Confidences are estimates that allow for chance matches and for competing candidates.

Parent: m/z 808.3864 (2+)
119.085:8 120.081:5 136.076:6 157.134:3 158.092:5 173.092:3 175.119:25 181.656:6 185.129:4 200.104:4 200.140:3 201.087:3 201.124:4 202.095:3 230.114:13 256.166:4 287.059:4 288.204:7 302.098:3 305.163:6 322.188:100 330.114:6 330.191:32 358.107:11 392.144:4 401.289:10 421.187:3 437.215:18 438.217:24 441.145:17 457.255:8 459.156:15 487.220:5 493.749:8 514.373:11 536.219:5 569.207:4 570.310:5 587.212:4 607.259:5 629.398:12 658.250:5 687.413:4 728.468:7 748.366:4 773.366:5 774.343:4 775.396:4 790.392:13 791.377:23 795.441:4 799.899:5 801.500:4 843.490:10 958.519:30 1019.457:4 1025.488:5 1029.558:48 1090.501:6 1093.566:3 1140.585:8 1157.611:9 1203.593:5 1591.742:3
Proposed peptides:
1) C[+39.9949]DVTQADDVDILIR	0.70
Assignments:
158.09  y1-NH3
175.12  y1
288.20  y2
302.10  ADD internal
330.11  a3
358.11  b3
401.29  y3
441.15  b4-H2O
459.16  b4
514.37  y4
569.21  b5-H2O
570.31  y10-H2O++
587.21  b5
629.40  y5
658.25  b6
728.47  y6
843.49  y7
958.52  y8
1029.56  y9
1140.59  y10-NH3
1157.61  y10

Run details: The biological source of the sample is Mycobacterium tuberculosis H37Rv. Proteolysis was carried out with trypsin. Instrument of acquisition: Orbitrap Eclipse.